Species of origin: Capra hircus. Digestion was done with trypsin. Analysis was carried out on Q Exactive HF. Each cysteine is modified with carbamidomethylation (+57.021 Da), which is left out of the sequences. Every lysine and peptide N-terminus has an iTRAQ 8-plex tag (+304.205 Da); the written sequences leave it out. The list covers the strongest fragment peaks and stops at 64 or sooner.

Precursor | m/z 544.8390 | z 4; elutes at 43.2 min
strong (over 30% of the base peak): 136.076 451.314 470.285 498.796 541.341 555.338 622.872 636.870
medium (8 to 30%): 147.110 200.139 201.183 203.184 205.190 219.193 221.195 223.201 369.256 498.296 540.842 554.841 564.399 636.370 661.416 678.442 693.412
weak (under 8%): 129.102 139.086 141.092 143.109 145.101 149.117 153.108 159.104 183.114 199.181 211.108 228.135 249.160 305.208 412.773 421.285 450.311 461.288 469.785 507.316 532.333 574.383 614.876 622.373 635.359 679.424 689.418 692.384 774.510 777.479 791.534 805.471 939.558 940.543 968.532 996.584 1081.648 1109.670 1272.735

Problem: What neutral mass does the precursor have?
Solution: 2175.327 Da, found by subtracting 1.00728 from the m/z and multiplying the difference by 4.

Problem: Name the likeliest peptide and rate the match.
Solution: KSDGIYIINLK (prob. 0.99)

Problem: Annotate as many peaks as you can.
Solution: 555.338 is b5++ | 498.796 is b4++ | 636.870 is b6++ | 136.076 is imm(Y) | 470.285 is b3++ | 451.314 is y1+ | 678.442 is y3+ | 564.399 is y2+ | 369.256 is b1++ | 693.412 is b7++ | 200.139 is internal IN-CO | 661.416 is y3-NH3+ | 305.208 is intact tag | 1109.670 is b5+ | 228.135 is internal IN | 996.584 is b4+ | 412.773 is b2++ | 1272.735 is b6+ | 939.558 is b3+

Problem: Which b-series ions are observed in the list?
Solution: b1, b2, b3, b4, b5, b6 and b7.

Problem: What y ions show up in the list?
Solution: y1, y2 and y3.

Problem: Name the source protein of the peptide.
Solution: 40S ribosomal protein SA (A0A8C2RWV3), residues 39 to 49; it is shared, with other genes numbering 4.

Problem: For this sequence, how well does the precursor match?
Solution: The calculated m/z equals 544.8422; accordingly, the error equals -5.8 ppm.